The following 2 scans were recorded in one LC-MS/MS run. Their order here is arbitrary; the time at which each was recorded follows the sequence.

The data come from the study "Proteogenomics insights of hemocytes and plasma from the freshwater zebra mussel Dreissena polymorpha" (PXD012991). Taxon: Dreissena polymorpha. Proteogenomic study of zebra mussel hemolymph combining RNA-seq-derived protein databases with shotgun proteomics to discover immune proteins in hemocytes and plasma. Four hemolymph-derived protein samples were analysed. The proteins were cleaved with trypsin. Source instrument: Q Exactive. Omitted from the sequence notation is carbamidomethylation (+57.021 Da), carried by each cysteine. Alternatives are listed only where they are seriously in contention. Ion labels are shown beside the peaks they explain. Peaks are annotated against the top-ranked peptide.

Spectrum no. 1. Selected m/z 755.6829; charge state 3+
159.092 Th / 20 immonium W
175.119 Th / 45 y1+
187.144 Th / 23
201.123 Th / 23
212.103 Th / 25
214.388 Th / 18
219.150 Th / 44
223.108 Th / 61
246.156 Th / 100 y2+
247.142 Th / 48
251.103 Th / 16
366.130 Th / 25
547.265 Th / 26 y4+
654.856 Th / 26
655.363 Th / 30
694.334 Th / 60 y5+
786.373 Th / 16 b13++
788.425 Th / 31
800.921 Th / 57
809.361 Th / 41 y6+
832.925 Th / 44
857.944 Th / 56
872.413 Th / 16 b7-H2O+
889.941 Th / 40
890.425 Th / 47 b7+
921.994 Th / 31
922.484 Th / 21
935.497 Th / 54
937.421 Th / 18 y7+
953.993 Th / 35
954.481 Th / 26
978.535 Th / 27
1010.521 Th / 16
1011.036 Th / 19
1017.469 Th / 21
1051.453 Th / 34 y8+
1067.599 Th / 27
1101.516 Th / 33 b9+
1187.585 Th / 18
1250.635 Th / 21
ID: KPYWNNSPNINQN[Deamidated]FWDAR
Confidence: 99%
Eluted at 65.7 min

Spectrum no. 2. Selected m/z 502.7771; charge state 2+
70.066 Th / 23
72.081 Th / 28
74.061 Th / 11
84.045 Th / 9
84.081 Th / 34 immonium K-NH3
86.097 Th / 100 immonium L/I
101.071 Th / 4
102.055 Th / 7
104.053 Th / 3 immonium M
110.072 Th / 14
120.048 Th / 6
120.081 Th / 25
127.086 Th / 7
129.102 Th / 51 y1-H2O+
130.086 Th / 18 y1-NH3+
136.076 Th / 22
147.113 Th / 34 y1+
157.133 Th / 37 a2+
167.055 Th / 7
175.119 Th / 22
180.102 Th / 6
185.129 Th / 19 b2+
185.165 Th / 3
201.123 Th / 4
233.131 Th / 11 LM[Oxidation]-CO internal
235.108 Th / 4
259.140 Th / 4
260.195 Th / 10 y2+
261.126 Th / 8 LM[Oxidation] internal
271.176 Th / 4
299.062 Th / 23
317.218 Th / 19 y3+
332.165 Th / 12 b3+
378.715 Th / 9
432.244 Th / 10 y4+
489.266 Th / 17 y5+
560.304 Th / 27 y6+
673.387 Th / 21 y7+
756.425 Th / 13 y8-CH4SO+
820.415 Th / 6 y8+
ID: ALM[Oxidation]LAGN[Deamidated]GLK
Confidence: 99%
Eluted at 48.8 min